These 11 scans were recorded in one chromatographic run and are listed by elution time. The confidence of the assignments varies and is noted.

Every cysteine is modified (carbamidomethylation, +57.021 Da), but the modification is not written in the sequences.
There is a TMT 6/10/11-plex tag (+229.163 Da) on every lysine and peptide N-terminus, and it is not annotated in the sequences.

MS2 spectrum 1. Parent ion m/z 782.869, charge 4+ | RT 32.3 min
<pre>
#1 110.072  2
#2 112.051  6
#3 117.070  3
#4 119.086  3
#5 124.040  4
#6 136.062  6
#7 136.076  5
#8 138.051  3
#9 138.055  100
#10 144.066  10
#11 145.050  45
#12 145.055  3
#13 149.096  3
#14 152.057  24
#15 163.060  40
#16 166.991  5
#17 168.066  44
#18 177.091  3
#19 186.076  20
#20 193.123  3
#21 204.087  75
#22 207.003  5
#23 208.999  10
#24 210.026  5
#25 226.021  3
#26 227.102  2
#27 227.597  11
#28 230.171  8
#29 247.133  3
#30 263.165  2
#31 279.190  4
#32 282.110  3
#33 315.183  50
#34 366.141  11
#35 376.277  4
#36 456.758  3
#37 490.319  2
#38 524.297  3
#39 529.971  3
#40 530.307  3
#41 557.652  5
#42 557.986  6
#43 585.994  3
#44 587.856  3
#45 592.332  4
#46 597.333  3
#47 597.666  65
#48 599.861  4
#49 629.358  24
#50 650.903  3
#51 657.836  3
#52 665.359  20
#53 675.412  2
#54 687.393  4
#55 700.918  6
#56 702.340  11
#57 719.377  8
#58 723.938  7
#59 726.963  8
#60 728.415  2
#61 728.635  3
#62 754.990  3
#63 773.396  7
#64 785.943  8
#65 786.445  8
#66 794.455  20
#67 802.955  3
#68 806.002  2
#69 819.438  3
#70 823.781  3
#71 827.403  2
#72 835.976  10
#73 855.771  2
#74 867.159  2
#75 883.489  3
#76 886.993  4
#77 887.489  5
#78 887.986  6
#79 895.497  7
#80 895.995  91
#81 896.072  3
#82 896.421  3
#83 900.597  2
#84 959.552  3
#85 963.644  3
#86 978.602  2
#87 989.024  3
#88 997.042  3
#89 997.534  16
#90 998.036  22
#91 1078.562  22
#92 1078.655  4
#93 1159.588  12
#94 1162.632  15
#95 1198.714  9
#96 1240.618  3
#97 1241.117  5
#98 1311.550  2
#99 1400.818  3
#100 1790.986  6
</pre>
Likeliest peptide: RQDPVSWNK with an N-glycan of about 1541 Da, composition not settled (90%)
Annotation: 138.055 -> HexNAc fragment | 144.066 -> HexNAc fragment | 168.066 -> HexNAc-2H2O | 186.076 -> HexNAc-H2O | 204.087 -> HexNAc | 230.171 -> cleaved tag | 315.183 -> b3 2+ | 366.141 -> HexHexNAc | 376.277 -> y1 | 456.758 -> b6 2+ | 490.319 -> y2 | 529.971 -> Y0 3+ | 530.307 -> Y0 3+ isotope | 597.666 -> Y1 3+ | 629.358 -> b3 | 665.359 -> Y2 3+ | 719.377 -> Y3 3+ | 773.396 -> Y4 3+ | 794.455 -> Y0 2+ | 895.995 -> Y1 2+ | 959.552 -> y6 | 997.534 -> Y2 2+ | 998.036 -> Y2 2+ isotope | 1078.562 -> Y3 2+ | 1159.588 -> Y4 2+ | 1240.618 -> Y5 2+ | 1241.117 -> Y5 2+ isotope | 1790.986 -> Y1

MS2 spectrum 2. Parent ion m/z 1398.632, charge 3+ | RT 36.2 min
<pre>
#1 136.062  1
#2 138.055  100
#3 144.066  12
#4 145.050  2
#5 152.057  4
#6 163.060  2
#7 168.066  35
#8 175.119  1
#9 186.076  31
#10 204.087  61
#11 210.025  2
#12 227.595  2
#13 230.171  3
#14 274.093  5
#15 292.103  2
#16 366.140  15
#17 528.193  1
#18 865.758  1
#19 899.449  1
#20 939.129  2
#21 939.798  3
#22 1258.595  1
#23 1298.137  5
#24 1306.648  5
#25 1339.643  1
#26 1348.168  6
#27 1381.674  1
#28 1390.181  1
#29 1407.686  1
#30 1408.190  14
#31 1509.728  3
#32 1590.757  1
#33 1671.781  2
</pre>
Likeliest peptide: no confident match

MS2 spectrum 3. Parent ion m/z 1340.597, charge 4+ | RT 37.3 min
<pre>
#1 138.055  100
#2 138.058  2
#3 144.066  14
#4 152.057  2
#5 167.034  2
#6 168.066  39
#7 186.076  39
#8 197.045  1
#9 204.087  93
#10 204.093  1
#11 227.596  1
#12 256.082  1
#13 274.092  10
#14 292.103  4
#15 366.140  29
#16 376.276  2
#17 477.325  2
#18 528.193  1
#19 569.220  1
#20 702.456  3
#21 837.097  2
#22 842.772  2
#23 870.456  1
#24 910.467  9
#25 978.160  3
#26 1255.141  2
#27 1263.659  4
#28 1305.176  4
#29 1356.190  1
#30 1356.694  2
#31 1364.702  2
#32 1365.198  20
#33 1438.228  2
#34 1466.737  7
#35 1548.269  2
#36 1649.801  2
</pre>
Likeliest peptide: KDTCAQECSHFN(+2831.03)LTK as its M+2 isotope (90%)
Elemental formula: C208[13C]12H357N34[15N]3O110S2
Matched intensity: 93%
Protein match: Integrin beta-1 (Itgb1, P09055)
Annotation: 138.055 -> HexNAc fragment | 144.066 -> HexNAc fragment | 168.066 -> HexNAc-2H2O | 186.076 -> HexNAc-H2O | 204.087 -> HexNAc | 274.092 -> NeuAc-H2O | 292.103 -> NeuAc | 366.140 -> HexHexNAc | 376.276 -> y1 | 477.325 -> y2 | 528.193 -> Hex2HexNAc | 702.456 -> b2 | 842.772 -> Y0 3+ | 910.467 -> Y1 3+ | 978.160 -> Y2 3+ | 1263.659 -> Y0 2+ | 1364.702 -> y9 | 1365.198 -> Y1 2+ | 1438.228 -> Y1+Fuc 2+ | 1466.737 -> Y2 2+

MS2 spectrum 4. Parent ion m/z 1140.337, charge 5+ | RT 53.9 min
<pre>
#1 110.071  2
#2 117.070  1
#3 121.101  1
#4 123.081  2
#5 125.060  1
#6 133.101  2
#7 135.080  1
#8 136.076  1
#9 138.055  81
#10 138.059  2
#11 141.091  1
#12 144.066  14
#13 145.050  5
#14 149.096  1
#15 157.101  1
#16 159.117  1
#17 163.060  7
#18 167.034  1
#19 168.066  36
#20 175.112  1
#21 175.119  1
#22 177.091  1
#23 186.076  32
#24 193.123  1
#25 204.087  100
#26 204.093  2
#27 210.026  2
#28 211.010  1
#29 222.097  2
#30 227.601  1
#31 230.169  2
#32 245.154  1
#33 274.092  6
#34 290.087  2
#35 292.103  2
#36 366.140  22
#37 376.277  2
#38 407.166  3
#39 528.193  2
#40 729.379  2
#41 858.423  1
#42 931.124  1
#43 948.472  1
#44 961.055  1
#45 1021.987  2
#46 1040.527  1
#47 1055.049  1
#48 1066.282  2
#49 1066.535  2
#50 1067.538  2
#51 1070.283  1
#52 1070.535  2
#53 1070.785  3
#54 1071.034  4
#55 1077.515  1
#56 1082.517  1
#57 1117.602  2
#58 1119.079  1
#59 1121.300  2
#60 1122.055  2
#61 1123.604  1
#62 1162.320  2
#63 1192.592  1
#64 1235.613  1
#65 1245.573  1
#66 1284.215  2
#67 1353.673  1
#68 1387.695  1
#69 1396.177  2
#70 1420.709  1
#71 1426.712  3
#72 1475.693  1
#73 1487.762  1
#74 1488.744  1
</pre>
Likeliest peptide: unassigned

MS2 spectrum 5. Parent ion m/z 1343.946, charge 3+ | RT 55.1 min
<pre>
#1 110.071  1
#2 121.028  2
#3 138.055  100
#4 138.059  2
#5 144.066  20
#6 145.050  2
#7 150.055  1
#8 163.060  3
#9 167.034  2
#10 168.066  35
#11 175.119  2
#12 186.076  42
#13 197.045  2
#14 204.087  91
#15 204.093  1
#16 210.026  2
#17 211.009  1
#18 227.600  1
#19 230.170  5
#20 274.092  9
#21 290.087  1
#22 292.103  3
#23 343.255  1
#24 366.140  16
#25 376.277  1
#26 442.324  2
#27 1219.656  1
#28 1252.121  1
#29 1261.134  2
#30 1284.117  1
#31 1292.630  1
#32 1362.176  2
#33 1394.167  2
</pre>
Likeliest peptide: no reliable match

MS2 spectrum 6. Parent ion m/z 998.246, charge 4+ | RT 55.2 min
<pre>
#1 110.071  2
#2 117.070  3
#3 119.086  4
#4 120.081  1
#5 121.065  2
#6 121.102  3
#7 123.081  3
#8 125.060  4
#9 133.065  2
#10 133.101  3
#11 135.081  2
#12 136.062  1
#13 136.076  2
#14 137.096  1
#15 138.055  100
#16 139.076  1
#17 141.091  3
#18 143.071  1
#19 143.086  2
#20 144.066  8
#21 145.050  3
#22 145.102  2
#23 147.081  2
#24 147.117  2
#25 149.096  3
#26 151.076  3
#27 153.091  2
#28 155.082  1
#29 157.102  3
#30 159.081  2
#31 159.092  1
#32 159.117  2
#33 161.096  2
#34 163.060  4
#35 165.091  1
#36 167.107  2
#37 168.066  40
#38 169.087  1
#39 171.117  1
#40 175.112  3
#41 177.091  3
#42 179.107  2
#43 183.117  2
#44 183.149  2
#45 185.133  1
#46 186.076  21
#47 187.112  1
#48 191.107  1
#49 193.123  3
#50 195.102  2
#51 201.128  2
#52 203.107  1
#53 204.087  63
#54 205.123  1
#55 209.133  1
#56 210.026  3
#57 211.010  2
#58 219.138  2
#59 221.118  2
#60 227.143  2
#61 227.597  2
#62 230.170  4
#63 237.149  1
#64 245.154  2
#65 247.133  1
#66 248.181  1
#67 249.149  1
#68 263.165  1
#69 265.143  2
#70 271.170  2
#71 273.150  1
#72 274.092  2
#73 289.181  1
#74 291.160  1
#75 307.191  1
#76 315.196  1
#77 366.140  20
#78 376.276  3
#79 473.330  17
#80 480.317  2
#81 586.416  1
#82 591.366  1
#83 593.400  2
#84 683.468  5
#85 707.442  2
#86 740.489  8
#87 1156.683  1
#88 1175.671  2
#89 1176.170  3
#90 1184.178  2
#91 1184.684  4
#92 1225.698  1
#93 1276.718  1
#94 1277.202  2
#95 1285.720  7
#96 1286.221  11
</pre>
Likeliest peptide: LHINYNNLTESVGPLPK carrying about 1623 Da of N-glycan of unsettled composition (90%)
Annotation: 110.071 -> H immonium | 136.076 -> Y immonium | 138.055 -> HexNAc fragment | 144.066 -> HexNAc fragment | 155.082 -> int. GP | 168.066 -> HexNAc-2H2O | 186.076 -> HexNAc-H2O | 204.087 -> HexNAc | 230.170 -> cleaved tag | 366.140 -> HexHexNAc | 376.276 -> y1 | 473.330 -> y2 | 480.317 -> b2 | 586.416 -> y3 | 593.400 -> b3 | 683.468 -> y4 | 707.442 -> b4 | 740.489 -> y5 | 1156.683 -> y9 | 1184.178 -> Y0 2+ | 1184.684 -> Y0 2+ isotope | 1285.720 -> Y1 2+ | 1286.221 -> Y1 2+ isotope

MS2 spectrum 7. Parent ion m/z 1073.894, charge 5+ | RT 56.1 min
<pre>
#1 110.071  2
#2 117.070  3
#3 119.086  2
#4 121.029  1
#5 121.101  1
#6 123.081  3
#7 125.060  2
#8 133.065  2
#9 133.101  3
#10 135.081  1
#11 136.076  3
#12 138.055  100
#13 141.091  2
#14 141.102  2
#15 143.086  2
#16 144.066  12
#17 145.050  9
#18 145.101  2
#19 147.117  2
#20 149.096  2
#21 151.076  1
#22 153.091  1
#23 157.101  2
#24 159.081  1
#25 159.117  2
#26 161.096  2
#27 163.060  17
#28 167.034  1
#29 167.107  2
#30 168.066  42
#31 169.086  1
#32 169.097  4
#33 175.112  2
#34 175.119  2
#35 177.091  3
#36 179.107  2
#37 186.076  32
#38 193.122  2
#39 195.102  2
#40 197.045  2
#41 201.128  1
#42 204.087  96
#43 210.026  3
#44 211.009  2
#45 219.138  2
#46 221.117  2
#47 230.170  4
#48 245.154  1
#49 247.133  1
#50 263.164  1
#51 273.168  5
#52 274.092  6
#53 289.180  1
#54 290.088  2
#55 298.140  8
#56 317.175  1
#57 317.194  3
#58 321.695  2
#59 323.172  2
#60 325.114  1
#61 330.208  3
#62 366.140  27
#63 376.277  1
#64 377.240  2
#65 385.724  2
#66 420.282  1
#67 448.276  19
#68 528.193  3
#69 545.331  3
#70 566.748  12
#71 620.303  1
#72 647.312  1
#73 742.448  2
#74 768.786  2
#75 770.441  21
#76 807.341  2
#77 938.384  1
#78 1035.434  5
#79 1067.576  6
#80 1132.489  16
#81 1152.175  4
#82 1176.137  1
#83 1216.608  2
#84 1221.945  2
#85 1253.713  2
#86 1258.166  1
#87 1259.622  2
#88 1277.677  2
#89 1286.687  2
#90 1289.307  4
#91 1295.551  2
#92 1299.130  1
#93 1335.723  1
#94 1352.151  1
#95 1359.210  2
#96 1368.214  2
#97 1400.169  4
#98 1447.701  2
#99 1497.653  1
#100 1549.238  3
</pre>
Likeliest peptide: unassigned

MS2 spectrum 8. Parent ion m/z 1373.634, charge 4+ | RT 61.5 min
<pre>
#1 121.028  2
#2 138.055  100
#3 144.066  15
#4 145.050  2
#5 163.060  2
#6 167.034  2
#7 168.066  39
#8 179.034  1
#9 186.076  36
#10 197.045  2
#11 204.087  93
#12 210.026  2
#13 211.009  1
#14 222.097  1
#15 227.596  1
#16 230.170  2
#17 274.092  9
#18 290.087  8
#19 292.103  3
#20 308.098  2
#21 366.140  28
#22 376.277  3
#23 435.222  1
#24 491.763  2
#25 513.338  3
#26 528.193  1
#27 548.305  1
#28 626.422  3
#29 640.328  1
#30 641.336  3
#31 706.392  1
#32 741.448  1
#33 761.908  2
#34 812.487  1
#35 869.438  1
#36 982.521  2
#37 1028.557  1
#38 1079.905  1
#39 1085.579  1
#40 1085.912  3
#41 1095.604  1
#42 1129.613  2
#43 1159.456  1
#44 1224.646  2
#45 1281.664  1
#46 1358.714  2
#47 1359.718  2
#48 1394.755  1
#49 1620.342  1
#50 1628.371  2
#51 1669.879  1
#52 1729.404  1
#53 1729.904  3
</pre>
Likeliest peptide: GDTHTQILEGLQFNLTQTSEADIHK plus an N-glycan near 2237 Da; its composition is open (90%)
Annotation: 138.055 -> HexNAc fragment | 144.066 -> HexNAc fragment | 168.066 -> HexNAc-2H2O | 186.076 -> HexNAc-H2O | 204.087 -> HexNAc | 230.170 -> cleaved tag | 290.087 -> NeuGc-H2O | 308.098 -> NeuGc | 366.140 -> HexHexNAc | 376.277 -> y1 | 435.222 -> b6 2+ | 491.763 -> b7 2+ | 513.338 -> y2 | 528.193 -> Hex2HexNAc | 548.305 -> b8 2+ | 626.422 -> y3 | 640.328 -> b4 | 641.336 -> b10 2+ | 741.448 -> y4 | 761.908 -> b12 2+ | 812.487 -> y5 | 869.438 -> b6 | 982.521 -> b7 | 1028.557 -> y7 | 1085.579 -> Y0 3+ | 1085.912 -> Y0 3+ isotope | 1095.604 -> b8 | 1129.613 -> y8 | 1224.646 -> b9 | 1281.664 -> b10 | 1358.714 -> y10 | 1359.718 -> y10 isotope | 1394.755 -> b11 | 1669.879 -> b13 | 1729.404 -> Y1 2+ | 1729.904 -> Y1 2+ isotope

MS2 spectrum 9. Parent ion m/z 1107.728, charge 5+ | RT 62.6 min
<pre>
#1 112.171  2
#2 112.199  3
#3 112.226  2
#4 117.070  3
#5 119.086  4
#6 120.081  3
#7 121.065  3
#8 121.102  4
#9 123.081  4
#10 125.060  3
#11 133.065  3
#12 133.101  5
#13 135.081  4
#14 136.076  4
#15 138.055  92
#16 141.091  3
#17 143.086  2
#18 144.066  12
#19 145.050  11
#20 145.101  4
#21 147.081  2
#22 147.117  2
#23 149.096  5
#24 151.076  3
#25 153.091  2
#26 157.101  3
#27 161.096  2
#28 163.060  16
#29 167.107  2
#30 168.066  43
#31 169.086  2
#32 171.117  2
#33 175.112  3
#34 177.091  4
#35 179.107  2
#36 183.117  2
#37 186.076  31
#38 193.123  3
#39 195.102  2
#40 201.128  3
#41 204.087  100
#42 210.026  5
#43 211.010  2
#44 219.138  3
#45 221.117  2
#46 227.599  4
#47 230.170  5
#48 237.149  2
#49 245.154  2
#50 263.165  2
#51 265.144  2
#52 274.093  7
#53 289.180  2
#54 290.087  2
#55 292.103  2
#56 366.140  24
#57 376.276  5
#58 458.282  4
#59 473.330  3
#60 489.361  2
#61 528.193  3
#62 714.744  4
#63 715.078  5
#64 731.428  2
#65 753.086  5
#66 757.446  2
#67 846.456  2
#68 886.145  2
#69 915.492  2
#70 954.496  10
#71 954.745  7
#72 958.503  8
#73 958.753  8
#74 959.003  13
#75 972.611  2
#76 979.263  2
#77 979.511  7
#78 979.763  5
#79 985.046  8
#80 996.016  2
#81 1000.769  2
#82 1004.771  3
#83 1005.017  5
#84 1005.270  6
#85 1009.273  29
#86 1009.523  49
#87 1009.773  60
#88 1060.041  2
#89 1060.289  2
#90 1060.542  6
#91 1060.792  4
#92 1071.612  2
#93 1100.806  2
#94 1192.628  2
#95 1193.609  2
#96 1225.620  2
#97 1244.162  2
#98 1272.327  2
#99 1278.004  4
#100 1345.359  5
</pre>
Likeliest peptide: LDWLGNCSGLNDDSYGYREGKPCIIIK plus an N-glycan near 1703 Da; its composition is open, taking the precursor as the M+1 isotope peak (90%)
Annotation: 136.076 -> Y immonium | 138.055 -> HexNAc fragment | 144.066 -> HexNAc fragment | 168.066 -> HexNAc-2H2O | 186.076 -> HexNAc-H2O | 204.087 -> HexNAc | 230.170 -> cleaved tag | 366.140 -> HexHexNAc | 376.276 -> y1 | 458.282 -> b2 | 489.361 -> y2 | 528.193 -> Hex2HexNAc | 714.744 -> y14 3+ | 715.078 -> y14 3+ isotope | 753.086 -> y15 3+ | 757.446 -> b4 | 886.145 -> y19 3+ | 958.503 -> Y0 4+ | 958.753 -> Y0 4+ isotope | 959.003 -> Y0 4+ 2nd isotope | 972.611 -> y6 | 1009.273 -> Y1 4+ | 1009.523 -> Y1 4+ isotope | 1009.773 -> Y1 4+ 2nd isotope | 1060.041 -> Y2 4+ | 1060.289 -> Y2 4+ isotope | 1060.542 -> Y2 4+ 2nd isotope | 1060.792 -> Y2 4+ 3rd isotope | 1071.612 -> y14 2+ | 1345.359 -> Y1 3+

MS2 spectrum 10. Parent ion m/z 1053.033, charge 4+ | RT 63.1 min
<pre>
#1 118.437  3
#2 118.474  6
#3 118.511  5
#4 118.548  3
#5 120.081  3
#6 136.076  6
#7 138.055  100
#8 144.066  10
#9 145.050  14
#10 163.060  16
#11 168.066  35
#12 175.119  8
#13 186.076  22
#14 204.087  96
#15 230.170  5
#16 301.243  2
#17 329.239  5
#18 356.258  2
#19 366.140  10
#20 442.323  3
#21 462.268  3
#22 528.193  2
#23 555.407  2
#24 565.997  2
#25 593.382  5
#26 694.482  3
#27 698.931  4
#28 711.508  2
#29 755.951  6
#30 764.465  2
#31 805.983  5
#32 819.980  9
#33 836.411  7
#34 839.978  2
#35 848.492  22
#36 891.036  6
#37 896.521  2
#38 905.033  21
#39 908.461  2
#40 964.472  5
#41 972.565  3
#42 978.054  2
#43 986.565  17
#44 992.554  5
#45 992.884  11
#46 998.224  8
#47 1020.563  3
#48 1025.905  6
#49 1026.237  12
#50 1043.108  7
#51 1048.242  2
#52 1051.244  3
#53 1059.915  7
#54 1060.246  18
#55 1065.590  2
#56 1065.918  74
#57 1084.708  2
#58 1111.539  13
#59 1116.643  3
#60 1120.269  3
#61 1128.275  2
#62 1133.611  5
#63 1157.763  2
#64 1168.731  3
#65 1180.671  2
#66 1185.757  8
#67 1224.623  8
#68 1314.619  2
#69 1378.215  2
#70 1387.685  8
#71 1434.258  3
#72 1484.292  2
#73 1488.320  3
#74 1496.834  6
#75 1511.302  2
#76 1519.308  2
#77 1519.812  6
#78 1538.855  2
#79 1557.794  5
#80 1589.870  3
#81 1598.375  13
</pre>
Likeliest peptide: VILRPYLTPNNQGLYIFQGNSTVR plus an N-glycan near 1216 Da; its composition is open (90%)
Annotation: 120.081 -> F immonium | 136.076 -> Y immonium | 138.055 -> HexNAc fragment | 144.066 -> HexNAc fragment | 168.066 -> HexNAc-2H2O | 175.119 -> y1 | 186.076 -> HexNAc-H2O | 204.087 -> HexNAc | 230.170 -> cleaved tag | 301.243 -> a1 | 329.239 -> b1 | 356.258 -> b4 2+ | 366.140 -> HexHexNAc | 442.323 -> b2 | 462.268 -> y4 | 528.193 -> Hex2HexNAc | 555.407 -> b3 | 593.382 -> b8 2+ | 694.482 -> b4-NH3 | 698.931 -> b10 2+ | 711.508 -> b4 | 755.951 -> b11 2+ | 819.980 -> b12 2+ | 839.978 -> b13-NH3 2+ | 848.492 -> b13 2+ | 896.521 -> b14-NH3 2+ | 905.033 -> b14 2+ | 908.461 -> y8 | 978.054 -> b15-NH3 2+ | 986.565 -> b15 2+ | 998.224 -> Y0 3+ | 1043.108 -> b16 2+ | 1065.918 -> Y1 3+ | 1084.708 -> b7 | 1116.643 -> b17 2+ | 1133.611 -> Y2 3+ | 1157.763 -> a8 | 1168.731 -> b8-NH3 | 1180.671 -> b18 2+ | 1185.757 -> b8 | 1496.834 -> Y0 2+ | 1598.375 -> Y1 2+

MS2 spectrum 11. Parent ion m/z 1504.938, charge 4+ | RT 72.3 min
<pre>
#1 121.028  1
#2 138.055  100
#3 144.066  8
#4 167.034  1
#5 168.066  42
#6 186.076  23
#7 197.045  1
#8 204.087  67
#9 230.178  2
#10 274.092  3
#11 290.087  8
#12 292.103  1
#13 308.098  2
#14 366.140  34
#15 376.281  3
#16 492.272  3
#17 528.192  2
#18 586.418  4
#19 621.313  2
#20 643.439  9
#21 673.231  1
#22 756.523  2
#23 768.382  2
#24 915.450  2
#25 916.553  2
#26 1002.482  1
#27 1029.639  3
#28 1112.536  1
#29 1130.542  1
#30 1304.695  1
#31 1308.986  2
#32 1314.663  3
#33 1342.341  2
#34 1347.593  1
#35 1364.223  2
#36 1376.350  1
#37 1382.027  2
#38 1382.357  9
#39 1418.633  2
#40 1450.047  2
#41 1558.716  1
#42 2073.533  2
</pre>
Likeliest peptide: no reliable match

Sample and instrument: This one is from Mus musculus. Recorded for this sample: strain: C57BL/6N; material: small intestine; extract: glycopeptide enriched (ZIC-HILIC); sex: 5 male and 5 female mice plus pooled reference in one TMT set. The digest was prepared with trypsin. These are HCD spectra acquired on Orbitrap Exploris 240.